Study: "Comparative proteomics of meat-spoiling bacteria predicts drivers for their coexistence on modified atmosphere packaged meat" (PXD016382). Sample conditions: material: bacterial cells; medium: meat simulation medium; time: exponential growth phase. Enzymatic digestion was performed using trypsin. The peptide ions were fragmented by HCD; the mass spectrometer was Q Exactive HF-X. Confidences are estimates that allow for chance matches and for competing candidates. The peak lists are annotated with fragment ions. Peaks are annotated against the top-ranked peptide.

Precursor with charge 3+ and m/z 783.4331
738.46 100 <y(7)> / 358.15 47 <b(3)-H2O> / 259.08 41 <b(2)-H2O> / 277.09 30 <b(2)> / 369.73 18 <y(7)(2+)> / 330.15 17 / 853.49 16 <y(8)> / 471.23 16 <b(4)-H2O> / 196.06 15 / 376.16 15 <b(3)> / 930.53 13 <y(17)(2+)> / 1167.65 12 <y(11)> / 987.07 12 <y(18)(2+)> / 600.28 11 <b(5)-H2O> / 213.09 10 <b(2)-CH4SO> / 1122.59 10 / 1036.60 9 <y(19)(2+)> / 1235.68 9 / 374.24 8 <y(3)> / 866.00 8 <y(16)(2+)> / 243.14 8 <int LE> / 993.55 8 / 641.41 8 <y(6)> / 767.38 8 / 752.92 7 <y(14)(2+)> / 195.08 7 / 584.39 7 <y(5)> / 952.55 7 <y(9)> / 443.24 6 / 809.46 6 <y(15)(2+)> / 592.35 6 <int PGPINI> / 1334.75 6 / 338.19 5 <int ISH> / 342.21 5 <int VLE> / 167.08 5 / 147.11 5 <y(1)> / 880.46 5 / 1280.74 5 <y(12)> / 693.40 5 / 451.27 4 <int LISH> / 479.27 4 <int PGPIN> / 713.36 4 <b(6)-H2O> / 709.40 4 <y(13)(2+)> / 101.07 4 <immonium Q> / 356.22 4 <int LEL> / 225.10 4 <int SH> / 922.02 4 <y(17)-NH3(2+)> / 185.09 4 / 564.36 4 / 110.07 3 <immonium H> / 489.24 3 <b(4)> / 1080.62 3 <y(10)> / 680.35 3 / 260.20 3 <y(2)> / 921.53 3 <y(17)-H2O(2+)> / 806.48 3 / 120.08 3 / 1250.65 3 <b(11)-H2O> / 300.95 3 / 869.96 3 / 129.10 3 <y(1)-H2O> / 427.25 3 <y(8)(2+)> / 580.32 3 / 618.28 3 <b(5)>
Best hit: EM[Oxidation]VLELISHLSQVDPGPINIK
P(correct): 0.99
Molecular formula: C104H174N26O33S | Monoisotopic mass: 2347.2457 Da | Precursor mass error: +13.5 ppm | Share of listed intensity explained: 80% | Backbone bonds with an ion: 18 of 20 | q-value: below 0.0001